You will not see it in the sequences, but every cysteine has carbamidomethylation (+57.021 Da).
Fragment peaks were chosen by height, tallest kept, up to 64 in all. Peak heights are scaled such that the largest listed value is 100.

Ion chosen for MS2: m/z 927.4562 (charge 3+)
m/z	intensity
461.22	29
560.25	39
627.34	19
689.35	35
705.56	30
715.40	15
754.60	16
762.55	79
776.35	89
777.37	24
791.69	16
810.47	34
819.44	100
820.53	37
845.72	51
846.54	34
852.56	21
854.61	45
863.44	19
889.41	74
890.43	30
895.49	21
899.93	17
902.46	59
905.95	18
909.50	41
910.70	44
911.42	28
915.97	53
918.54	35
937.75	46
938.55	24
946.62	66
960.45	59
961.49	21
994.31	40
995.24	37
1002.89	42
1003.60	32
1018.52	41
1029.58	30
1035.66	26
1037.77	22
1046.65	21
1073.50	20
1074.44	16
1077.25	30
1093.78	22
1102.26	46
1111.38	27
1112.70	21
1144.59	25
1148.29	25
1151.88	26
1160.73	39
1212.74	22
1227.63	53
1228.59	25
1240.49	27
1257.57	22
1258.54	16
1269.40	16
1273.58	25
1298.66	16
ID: QDLEAAYHITDIHEALALSEVGNDR 99%
Calculated monoisotopic mass: 2779.3413 Da | Error: +2.0 ppm | Explained intensity: 46% | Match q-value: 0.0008 | Measured neutral mass: 2779.347 Da | Order taken from the database: Q1-D2, Y7-D11, I12-H13, G22-R25
Fragment assignments: y4 (461.22), y5 (560.25), y6 (689.35), b13 2+ (754.60), y14 2+ (762.55), y7 (776.35), y7 13C (777.37), b15 2+ (854.61), y8 (889.41), y8 13C (890.43), b8-NH3 or b16 2+ (911.42), b17 2+ (946.62), y9 (960.45), y9 13C (961.49), b18 2+ (1002.89), b19 2+ (1046.65), y10 (1073.50), y10 13C (1074.44), y19 2+ (1077.25), y20 2+ (1112.70), y11 (1144.59), y21 2+ (1148.29), b21 2+ (1160.73), y22 2+ (1212.74), b11-NH3 (1240.49), b11 (1257.57), b11 13C (1258.54), y23 2+ (1269.40), y12 (1273.58)

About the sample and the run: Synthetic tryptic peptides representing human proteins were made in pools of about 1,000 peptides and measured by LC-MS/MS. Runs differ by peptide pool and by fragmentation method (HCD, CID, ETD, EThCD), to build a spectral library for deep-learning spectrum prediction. Recorded for this sample: run type: standard; material: synthetic tryptic peptide pool. Precursors were fragmented using CID; instrument: Orbitrap Fusion ETD. Fragment tolerance: 0.5 m/z. Material: synthetic peptides.